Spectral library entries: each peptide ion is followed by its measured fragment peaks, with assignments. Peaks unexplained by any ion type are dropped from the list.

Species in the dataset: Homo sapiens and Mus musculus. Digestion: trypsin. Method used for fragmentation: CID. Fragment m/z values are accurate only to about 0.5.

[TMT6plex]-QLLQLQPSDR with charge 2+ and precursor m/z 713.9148
330.2(17) = a1 / 358.0(48) = b1 / 359.1(9) = b1 iso1
443.1(7) = a2 / 471.2(40) = b2 / 472.1(6) = b2 iso1
474.3(68) = y4 / 556.4(8) = a3 / 584.3(71) = b3
585.4(15) = b3 iso1 / 602.2(18) = y5 / 695.3(18) = b4-NH3
705.0(83) = parent-H2O++ / 825.5(45) = b5 / 843.2(23) = y7
844.4(14) = y7 iso1 / 953.5(100) = b6 / 954.6(39) = b6 iso1
956.4(42) = y8 / 957.5(15) = y8 iso1 / 1069.5(42) = y9
1070.6(21) = y9 iso1 / 1252.5(51) = b9 / 1253.4(28) = b9 iso1
Chance of being right: 99%

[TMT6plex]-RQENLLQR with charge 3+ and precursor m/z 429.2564
175.1(20) = y1 / 303.1(23) = y2 / 322.3(29) = y5++ or b3++
379.4(25) = b4++ / 386.2(7) = b1 / 416.0(39) = y3
436.0(26) = b5++ / 492.1(37) = b6++ / 497.2(9) = b2-NH3
498.2(4) = b2-NH3 iso1 / 529.2(15) = y4 / 530.2(6) = y4 iso1
556.7(100) = b7++ / 626.3(11) = b3-NH3 or y5-NH3 / 643.2(18) = b3 or y5
Chance of being right: 99%

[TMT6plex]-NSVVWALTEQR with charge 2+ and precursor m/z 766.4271
303.2(36) = y2 / 344.2(13) = b1 / 431.1(29) = b2
502.3(12) = a3 / 530.3(33) = b3 / 629.3(67) = b4
646.2(14) = y5 / 717.4(21) = y6 / 757.7(100) = parent-H2O++
815.3(23) = b5 / 886.5(47) = b6 / 903.4(43) = y7
904.3(29) = y7 iso1 / 999.4(32) = b7 / 1002.5(35) = y8
1101.4(18) = y9 / 1188.4(24) = y10 / 1211.4(12) = b9-H2O
1229.5(27) = b9
Chance of being right: 99%